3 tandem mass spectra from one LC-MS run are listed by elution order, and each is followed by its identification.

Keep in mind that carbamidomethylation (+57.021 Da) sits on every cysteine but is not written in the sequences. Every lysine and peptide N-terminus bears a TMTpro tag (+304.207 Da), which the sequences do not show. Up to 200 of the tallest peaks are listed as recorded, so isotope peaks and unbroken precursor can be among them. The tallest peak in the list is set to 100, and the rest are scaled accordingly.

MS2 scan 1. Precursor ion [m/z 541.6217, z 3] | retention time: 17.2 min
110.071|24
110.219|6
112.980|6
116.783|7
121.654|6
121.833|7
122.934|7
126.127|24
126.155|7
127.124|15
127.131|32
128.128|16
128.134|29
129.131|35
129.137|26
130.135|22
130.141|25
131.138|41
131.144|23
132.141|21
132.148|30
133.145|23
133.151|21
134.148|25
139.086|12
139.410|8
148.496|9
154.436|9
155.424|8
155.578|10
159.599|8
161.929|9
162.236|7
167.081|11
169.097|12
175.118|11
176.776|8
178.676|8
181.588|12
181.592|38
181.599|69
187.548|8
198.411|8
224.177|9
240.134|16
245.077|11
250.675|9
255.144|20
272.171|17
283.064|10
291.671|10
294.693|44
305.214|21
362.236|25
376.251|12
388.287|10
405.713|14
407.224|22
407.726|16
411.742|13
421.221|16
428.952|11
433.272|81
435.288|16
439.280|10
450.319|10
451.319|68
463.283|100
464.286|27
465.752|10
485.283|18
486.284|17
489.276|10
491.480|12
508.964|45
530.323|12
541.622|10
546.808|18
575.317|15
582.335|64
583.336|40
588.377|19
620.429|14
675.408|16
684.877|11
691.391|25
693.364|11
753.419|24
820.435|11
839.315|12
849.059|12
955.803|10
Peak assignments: b2 433.272 | y1 451.319 | precursor-H3PO4(3+) 508.964 | y2(2+) 294.693 | reporter 131.138 | reporter 129.131 | reporter 127.131 | reporter 132.148 | reporter 128.134 | reporter 129.137 | reporter 134.148 | reporter 130.141 | b6-H3PO4 753.419 | reporter 126.127 | imm(H) 110.071 | reporter 133.145 | reporter 131.144 | reporter 130.135 | reporter 133.151 | reporter 132.141 | tag ion 305.214 | y2 588.377 | y8-H3PO4(2+) 546.808 | y3 675.408 | reporter 128.128 | reporter 127.124 | y9-H3PO4(2+) 575.317 | b3 530.323 | b1 376.251 | precursor(3+) 541.622
Ranking: {"AGPPGS[Phospho]PSHK": 0.98}

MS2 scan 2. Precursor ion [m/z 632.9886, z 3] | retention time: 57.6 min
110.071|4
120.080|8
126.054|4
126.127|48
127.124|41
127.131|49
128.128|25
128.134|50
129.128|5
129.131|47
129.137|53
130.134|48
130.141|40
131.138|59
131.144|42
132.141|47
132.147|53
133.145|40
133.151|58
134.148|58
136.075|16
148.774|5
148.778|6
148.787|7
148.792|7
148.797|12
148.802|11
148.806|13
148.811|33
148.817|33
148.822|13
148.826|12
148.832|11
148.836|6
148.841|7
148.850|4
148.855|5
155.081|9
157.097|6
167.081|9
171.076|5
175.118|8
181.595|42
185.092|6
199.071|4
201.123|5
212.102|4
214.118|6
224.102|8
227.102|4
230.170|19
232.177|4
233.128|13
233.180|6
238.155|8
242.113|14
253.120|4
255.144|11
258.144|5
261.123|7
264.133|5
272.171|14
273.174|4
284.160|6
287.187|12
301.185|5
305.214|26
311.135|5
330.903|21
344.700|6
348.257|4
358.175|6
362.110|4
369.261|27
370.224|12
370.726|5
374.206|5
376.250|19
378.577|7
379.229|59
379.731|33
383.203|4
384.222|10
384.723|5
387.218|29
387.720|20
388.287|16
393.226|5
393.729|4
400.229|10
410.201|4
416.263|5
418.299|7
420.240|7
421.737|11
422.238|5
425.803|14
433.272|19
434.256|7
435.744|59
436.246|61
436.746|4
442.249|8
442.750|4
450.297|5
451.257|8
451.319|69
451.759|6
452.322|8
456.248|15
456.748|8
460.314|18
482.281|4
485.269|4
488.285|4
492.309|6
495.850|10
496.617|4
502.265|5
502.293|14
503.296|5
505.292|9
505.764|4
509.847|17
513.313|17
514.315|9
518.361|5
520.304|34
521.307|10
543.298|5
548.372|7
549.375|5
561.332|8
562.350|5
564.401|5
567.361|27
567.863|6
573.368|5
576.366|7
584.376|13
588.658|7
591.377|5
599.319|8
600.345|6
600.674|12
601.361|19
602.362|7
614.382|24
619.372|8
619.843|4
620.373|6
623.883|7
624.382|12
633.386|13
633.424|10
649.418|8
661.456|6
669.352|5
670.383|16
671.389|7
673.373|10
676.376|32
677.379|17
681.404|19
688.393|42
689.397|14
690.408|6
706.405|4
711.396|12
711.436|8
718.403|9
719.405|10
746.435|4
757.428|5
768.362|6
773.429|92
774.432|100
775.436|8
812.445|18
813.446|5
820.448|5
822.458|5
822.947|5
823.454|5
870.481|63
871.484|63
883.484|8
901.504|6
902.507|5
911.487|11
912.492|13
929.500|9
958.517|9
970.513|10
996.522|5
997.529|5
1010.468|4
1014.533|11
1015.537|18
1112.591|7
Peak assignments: y6 773.429 | y7 870.481 | y7 13C 871.484 | y7(2+) 13C 436.246 | reporter 131.138 | y7(2+) 435.744 | reporter 134.148 | reporter 133.151 | reporter 132.147 | reporter 129.137 | reporter 128.134 | reporter 127.131 | reporter 130.134 | reporter 126.127 | reporter 132.141 | reporter 129.131 | reporter 131.144 | b5-H3PO4 688.393 | reporter 127.124 | reporter 130.141 | reporter 133.145 | b3 520.304 | y5 676.376 | y6(2+) 387.218 | tag ion 305.214 | reporter 128.128 | y6(2+) 13C 387.720 | b2 433.272 | b4-H2O 601.361 | b1 376.250 | y4 513.313 | y5 13C 677.379 | imm(Y) 136.075 | y2 272.171 | b5-H3PO4 13C 689.397 | internal-PGS 242.113 | b3-H2O 502.293 | y2-NH3 255.144 | y9 1014.533 | y3 400.229 | b3 13C 521.307 | b8-H3PO4 929.500 | y4 13C 514.315 | internal-PPYLQ 599.319 | internal-PGS-H2O 224.102 | y1 175.118 | b4 619.372 | b4-H2O 13C 602.362 | b5-H2O 768.362 | internal-PPY 358.175 | b4 13C 620.373 | a3 492.309 | internal-PYL 374.206 | y9-H2O 13C 997.529 | a4 591.377 | internal-PYLQ 502.265 | reporter 129.128 | y9-H2O 996.522 | b3-H2O 13C 503.296 | y2 13C 273.174 | y3-NH3 383.203 | a1 348.257 | y7(2+) 13C2 436.746
Ranking: {"AGSVS[Phospho]PGSPPYLQPR": 0.98}

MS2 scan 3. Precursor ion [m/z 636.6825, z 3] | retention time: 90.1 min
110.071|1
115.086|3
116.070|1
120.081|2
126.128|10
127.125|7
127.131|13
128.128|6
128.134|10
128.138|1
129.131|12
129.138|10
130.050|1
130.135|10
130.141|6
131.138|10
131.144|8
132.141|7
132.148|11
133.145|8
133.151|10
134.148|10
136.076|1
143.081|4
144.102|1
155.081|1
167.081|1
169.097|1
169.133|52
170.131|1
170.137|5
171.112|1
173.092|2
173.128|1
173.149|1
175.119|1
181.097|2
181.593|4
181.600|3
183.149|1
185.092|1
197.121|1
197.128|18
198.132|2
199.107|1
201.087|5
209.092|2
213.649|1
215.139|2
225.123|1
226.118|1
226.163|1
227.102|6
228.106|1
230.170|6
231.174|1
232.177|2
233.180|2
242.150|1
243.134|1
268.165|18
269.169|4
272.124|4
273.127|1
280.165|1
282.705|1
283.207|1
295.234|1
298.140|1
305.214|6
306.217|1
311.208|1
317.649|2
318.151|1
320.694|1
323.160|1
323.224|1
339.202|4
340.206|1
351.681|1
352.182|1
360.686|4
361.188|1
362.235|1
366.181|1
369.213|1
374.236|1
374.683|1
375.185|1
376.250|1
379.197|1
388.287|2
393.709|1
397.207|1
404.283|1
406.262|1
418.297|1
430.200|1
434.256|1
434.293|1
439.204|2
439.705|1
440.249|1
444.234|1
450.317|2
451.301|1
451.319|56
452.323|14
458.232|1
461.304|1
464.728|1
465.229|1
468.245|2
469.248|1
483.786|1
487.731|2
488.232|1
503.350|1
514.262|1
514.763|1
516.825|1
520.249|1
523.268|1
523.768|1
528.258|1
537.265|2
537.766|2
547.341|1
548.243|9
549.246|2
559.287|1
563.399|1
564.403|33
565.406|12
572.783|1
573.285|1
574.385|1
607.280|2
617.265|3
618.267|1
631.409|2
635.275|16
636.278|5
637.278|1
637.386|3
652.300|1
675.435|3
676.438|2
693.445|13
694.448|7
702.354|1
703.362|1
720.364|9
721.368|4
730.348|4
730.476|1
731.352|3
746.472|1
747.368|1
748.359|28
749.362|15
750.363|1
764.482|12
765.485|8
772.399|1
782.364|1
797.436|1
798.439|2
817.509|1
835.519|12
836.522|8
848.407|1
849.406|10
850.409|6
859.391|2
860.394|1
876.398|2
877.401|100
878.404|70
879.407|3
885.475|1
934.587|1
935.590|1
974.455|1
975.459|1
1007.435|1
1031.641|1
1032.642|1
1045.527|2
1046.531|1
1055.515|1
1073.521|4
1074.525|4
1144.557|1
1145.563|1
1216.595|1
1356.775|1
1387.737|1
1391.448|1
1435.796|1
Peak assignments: b4 877.401 | b4 13C 878.404 | y1 451.319 | internal-PV-CO 169.133 | y2 564.403 | b3 748.359 | internal-PV 197.128 | internal-PVA 268.165 | b3 13C 749.362 | y1 13C 452.323 | reporter 127.131 | y3 693.445 | reporter 129.131 | y4 764.482 | y2 13C 565.406 | y5 835.519 | reporter 132.148 | reporter 134.148 | a4 849.406 | reporter 133.151 | reporter 129.138 | reporter 128.134 | reporter 131.138 | reporter 126.128 | reporter 130.135 | a3 720.364 | b1 548.243 | y5 13C 836.522 | y4 13C 765.485 | reporter 133.145 | reporter 131.144 | reporter 127.125 | reporter 132.141 | y3 13C 694.448 | reporter 130.141 | tag ion 305.214 | reporter 128.128 | a4 13C 850.409 | internal-EP 227.102 | internal-PV-CO 13C 170.137 | internal-AE 201.087 | internal-AA 143.081 | b6 13C 1074.525 | internal-PVAA 339.202 | internal-PVA 13C 269.169 | internal-AAE 272.124 | a3 13C 721.368 | b3-H2O 730.348 | b6 1073.521 | b2-H2O 617.265 | y3-H2O 675.435 | internal-AA-CO 115.086 | b3-H2O 13C 731.352 | b4 13C2 879.407 | internal-PVAAE 468.245 | b1 13C 549.246 | a2 607.280 | internal-PV 13C 198.132 | internal-AE-CO 173.092 | internal-EP-H2O 209.092 | a6 1045.527 | internal-LE-CO 215.139 | b4-H2O 859.391 | y3-H2O 13C 676.438 | b4-H2O 13C 860.394 | a6 13C 1046.531 | b2-H2O 13C 618.267 | internal-PVAA 13C 340.206 | imm(Y) 136.076 | internal-LE 243.134 | b7 1144.557 | y6 13C 935.590 | b5 974.455 | b7 13C 1145.563 | y1(2+) 226.163 | y2(2+) 282.705 | y6 934.587 | a1 520.249 | y5-H2O 817.509 | internal-EP 13C 228.106 | internal-PVAAE 13C 469.248 | y1-NH3 434.293 | y7 1031.641 | y4-H2O 746.472 | tag ion 13C 306.217 | internal-VA 171.112 | internal-EP-CO 199.107 | b6-H2O 1055.515 | internal-VAA 242.150 | y2(2+) 13C 283.207 | internal-AAE 13C 273.127 | b3 13C2 750.363 | internal-EPVA 397.207 | reporter 128.138 | internal-LE-H2O 225.123
Ranking: {"Y[Phospho]SLEPVAAELK": 0.99}

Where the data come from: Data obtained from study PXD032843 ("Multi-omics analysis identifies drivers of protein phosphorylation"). The sample was sourced from Mus musculus. Sample conditions: strain: Collaborative Cross strains (mixed in multiplex); material: heart; treatment: fasted 6 hours; extract: Fe-NTA phosphopeptide enrichment; multiplexed samples: male and female mice of 58 Collaborative Cross strains plus pooled reference. The peptides result from digestion with trypsin. For these spectra the fragmentation method was HCD.